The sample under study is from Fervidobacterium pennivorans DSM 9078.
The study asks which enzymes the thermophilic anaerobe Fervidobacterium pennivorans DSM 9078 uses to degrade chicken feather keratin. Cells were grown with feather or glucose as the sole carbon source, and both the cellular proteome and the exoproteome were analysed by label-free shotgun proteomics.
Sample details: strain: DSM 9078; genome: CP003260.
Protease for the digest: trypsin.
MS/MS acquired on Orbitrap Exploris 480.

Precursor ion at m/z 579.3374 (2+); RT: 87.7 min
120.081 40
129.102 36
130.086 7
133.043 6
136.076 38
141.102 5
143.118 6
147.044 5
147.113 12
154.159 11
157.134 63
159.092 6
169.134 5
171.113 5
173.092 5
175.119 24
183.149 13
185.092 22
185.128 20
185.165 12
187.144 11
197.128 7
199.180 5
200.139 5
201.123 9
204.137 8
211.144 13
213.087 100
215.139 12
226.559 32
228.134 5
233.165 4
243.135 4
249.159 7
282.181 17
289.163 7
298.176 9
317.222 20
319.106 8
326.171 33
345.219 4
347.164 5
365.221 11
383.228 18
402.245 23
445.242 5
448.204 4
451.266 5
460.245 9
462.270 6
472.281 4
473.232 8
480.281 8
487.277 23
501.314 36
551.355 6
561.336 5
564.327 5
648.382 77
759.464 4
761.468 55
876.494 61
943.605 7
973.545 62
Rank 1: ALPDIFVLNR, very strong, 99%
PTMs: none
Error: -0.2 ppm
Backbone bonds with an ion: 8 of 9
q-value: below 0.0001
Species: Fervidobacterium pennivorans
Precursor neutral mass: 1156.660 Da
Peptide ends: one end was not made by the enzyme
Stretches of unproven order: A1-L2
Annotated peaks:
120.081 40 Imm-F
129.102 36 n/a
130.086 7 n/a
133.043 6 n/a
136.076 38 n/a
141.102 5 n/a
143.118 6 n/a
147.044 5 n/a
147.113 12 n/a
154.159 11 n/a
157.134 63 a2
159.092 6 n/a
169.134 5 n/a
171.113 5 n/a
173.092 5 n/a
175.119 24 y1
183.149 13 int LP-CO
185.092 22 int PD-CO
185.128 20 b2
185.165 12 n/a
187.144 11 n/a
197.128 7 n/a
199.180 5 n/a
200.139 5 int LN-CO
201.123 9 n/a
204.137 8 n/a
211.144 13 int LP
213.087 100 int PD
215.139 12 n/a
226.559 32 n/a
228.134 5 int LN
233.165 4 n/a
243.135 4 n/a
249.159 7 n/a
282.181 17 b3
289.163 7 y2
298.176 9 n/a
317.222 20 n/a
319.106 8 n/a
326.171 33 int LPD
345.219 4 n/a
347.164 5 n/a
365.221 11 n/a
383.228 18 n/a
402.245 23 y3
445.242 5 n/a
448.204 4 n/a
451.266 5 n/a
460.245 9 n/a
462.270 6 n/a
472.281 4 n/a
473.232 8 n/a
480.281 8 n/a
487.277 23 y8²⁺
501.314 36 y4
551.355 6 n/a
561.336 5 n/a
564.327 5 n/a
648.382 77 y5
759.464 4 n/a
761.468 55 y6
876.494 61 y7
943.605 7 n/a
973.545 62 y8